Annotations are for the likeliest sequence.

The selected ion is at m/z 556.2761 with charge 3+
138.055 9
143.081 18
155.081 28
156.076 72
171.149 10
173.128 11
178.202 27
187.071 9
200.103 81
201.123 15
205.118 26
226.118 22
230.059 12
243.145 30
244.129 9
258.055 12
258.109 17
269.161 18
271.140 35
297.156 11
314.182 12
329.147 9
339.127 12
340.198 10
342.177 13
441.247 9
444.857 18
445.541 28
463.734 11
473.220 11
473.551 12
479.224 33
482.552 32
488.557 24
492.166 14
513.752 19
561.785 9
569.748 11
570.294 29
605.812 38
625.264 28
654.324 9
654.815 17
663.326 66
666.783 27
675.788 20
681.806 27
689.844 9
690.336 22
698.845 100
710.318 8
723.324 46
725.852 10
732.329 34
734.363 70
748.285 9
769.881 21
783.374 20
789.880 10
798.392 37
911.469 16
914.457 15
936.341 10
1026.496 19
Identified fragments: {"y1 +H": 156.076, "y2 +L": 269.161, "y3 +A": 340.198, "y4 +T": 441.247, "y7 +NNN": 783.374, "y8 +K": 911.469, "y9 +D": 1026.496, "y9++": 513.752, "y10++ +L": 570.294, "y11++ +A": 605.812, "y12++ +D": 663.326, "y13++ +A": 698.845, "y14++ +A": 734.363, "y15++ +A": 769.881, "y16++ +G": 798.392, "b3 +AGA": 200.103, "b4 +A": 271.140, "b5 +A": 342.177, "y10-NH3++": 561.785, "y12-H2O++": 654.324, "y12-NH3++": 654.815, "y13-H2O++": 689.844, "y13-NH3++": 690.336, "y14-NH3++": 725.852, "y16-NH3++": 789.880, "a4": 243.145, "a5": 314.182, "int AA": 143.081, "int AD": 187.071, "int DK": 244.129, "int AAD": 258.109, "int AAAD": 329.147}
Call: AGAAADALDKNNNTALH (99%)
Elemental formula: C68H111N23O26
Backbone bonds with an ion: 14 of 16
Protein's organism: Physcomitrium patens
Stretches of unproven order: none

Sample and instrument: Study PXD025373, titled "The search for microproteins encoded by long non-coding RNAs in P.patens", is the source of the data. The sample was prepared from Physcomitrium patens. Experimental condition: material: gametophore; extract: endogenous peptides. The experiment did not involve protease digestion of the sample. Spectra were acquired by HCD fragmentation; the instrument was Q Exactive HF.